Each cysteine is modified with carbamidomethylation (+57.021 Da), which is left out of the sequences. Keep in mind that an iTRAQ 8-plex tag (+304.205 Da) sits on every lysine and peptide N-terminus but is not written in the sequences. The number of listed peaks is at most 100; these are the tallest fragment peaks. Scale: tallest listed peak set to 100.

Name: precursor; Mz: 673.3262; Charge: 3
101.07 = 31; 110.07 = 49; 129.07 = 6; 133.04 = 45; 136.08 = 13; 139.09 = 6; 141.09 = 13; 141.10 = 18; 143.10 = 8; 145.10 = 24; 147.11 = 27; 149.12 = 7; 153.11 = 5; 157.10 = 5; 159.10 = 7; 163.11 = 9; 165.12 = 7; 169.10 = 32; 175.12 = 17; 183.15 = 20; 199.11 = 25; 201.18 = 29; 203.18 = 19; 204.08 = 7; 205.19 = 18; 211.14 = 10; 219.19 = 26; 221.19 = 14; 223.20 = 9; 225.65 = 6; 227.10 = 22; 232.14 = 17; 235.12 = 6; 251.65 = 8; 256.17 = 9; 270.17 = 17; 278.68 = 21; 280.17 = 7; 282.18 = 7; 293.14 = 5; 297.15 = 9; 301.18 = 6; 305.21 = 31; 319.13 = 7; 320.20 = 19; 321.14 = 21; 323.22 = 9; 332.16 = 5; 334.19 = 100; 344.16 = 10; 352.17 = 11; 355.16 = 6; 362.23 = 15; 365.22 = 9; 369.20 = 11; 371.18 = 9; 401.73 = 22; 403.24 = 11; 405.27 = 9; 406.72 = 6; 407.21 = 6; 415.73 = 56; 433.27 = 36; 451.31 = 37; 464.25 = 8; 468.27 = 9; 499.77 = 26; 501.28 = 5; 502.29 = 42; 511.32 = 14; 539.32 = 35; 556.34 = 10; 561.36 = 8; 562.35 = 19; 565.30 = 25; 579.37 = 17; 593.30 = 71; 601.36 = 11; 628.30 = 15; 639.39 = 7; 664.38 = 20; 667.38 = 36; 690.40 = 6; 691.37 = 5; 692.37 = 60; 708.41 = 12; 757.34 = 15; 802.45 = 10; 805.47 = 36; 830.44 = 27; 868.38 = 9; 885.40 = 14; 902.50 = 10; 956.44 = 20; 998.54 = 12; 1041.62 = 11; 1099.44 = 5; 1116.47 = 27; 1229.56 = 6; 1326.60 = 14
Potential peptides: {"GACVPLCAQECVHGR": 0.99}
Modifications: only the fixed ones
Chemical formula: C75[13C]7H136N27[15N]O25S3
Error: -1.5 ppm
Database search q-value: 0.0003
Residues whose order the peaks leave open: none
Identified fragments: [(175.12, "y(1)"), (232.14, "y(2)"), (369.20, "y(3)"), (468.27, "y(4)"), (628.30, "y(5)"), (757.34, "y(6)"), (885.40, "y(7)"), (956.44, "y(8)"), (1116.47, "y(9)"), (1229.56, "y(10)"), (1326.60, "y(11)"), (362.23, "b(1)"), (433.27, "b(2)"), (593.30, "b(3)"), (692.37, "b(4)"), (902.50, "b(6)"), (352.17, "y(3)-NH3"), (868.38, "y(7)-NH3"), (1099.44, "y(9)-NH3"), (405.27, "a(2)"), (565.30, "a(3)"), (664.38, "a(4)"), (371.18, "int(PLC)"), (101.07, "imm. Q"), (110.07, "imm. H"), (133.04, "imm. C(cam)")]
Further peaks fit a co-eluting peptide: PHQYPALTPEQK/3 at m/z 673.05, with y(1) 451.31, b(2) 539.32, b(3) 667.38, y(3) 708.41, y(4) 805.47, b(4) 830.44, b(6) 998.54

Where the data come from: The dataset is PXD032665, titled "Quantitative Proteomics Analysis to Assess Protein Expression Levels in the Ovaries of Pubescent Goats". The sample under study is from Capra hircus. The digesting enzyme was trypsin. Measurements were performed with Q Exactive HF as the instrument.